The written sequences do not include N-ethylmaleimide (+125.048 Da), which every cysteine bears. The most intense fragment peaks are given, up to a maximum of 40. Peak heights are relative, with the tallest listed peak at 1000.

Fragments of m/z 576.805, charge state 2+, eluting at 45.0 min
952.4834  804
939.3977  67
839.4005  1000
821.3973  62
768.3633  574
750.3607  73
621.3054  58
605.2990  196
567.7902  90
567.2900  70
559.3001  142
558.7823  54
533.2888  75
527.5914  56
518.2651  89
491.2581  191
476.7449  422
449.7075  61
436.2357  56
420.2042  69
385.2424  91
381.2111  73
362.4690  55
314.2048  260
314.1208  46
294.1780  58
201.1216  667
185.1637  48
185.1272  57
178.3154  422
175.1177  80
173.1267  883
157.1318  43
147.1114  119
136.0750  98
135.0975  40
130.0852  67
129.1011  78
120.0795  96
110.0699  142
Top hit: SLLAYSHSFK
Match probability: 0.99
Lower-ranked matches: n/a
Chemical formula: C54H81N13O15 | Cleavages seen: 9 of 9 | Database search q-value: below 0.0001 | Neutral mass: 1151.595 Da | Termini: one end was not made by the enzyme | Order taken from the database: none
Peak assignments: {"y1": 147.1114, "y2": 294.1780, "y3": 381.2111, "y4": 518.2651, "y5": 605.2990, "y6": 768.3633, "y7": 839.4005, "y7++": 420.2042, "y8": 952.4834, "y8++": 476.7449, "y9++": 533.2888, "b2": 201.1216, "b3": 314.2048, "b4": 385.2424, "y1-H2O": 129.1011, "y1-NH3": 130.0852, "y6-H2O": 750.3607, "y7-H2O": 821.3973, "a2": 173.1267, "p-H2O++": 567.7902, "internal-LA-CO": 157.1318, "internal-LA": 185.1272, "H immonium": 110.0699, "F immonium": 120.0795, "Y immonium": 136.0750}

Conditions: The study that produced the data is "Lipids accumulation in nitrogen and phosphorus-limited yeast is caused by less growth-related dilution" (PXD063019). Species listed for the study: Yarrowia lipolytica and Rhodotorula toruloides. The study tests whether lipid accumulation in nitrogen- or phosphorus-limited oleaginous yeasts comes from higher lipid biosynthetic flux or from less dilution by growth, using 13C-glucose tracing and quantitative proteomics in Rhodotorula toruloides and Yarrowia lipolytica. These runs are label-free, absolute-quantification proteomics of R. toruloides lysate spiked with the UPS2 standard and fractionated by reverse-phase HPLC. Conditions of this sample: strain: IFO0880; material: cells; method: label-free data-dependent acquisition, Orbitrap Fusion Lumos. The digest was prepared with trypsin. Dissociation method: HCD.